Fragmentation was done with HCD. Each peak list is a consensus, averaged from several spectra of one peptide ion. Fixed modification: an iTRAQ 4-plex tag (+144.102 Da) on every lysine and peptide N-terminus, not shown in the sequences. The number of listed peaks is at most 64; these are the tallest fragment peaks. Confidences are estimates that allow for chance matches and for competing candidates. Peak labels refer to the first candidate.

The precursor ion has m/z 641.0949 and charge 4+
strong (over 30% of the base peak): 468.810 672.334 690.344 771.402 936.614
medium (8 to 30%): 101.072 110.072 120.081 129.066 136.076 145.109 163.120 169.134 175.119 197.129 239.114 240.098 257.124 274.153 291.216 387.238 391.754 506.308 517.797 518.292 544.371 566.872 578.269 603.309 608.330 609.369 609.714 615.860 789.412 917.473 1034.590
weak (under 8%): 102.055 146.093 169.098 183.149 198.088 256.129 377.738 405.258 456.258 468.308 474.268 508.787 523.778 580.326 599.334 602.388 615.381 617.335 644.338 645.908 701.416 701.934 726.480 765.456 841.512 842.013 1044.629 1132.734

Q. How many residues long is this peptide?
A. 20 amino acid residues.

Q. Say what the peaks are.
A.
mz,ion
175.119,y1 +R
544.371,y3 +PK
1034.590,y7
517.797,y7^2+
615.860,y9^2+ +PV
274.153,b1 +E
387.238,b2 +L
474.268,b3 +S
603.309,b4 +E
690.344,b5 +S
789.412,b6 +V
917.473,b7 +Q
726.480,y5-H3PO4
936.614,y7-H3PO4
468.810,y7-H3PO4^2+
1132.734,y9-H3PO4
566.872,y9-H3PO4^2+
602.388,y10-H3PO4^2+
645.908,y11-H3PO4^2+
456.258,b3-H2O
672.334,b5-H2O
771.402,b6-H2O
169.098,int. AP
169.134,int. PV-CO
197.129,int. PV
256.129,int. SAP
257.124,int. QQ
101.072,imm. Q
102.055,imm. E
145.109,intact tag
518.292,y7^2+ M+1

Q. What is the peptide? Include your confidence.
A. ELSESVQQQSAPVPLIS[+79.9663]PKR (99%)

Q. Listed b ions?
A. b1, b2, b3, b4, b5, b6 and b7.

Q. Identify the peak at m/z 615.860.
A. The ion y9^2+ accounts for m/z 615.860: the last 9 residues (PVPLISPKR), charge 2+.

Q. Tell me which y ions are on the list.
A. y1, y3, y7 and y9.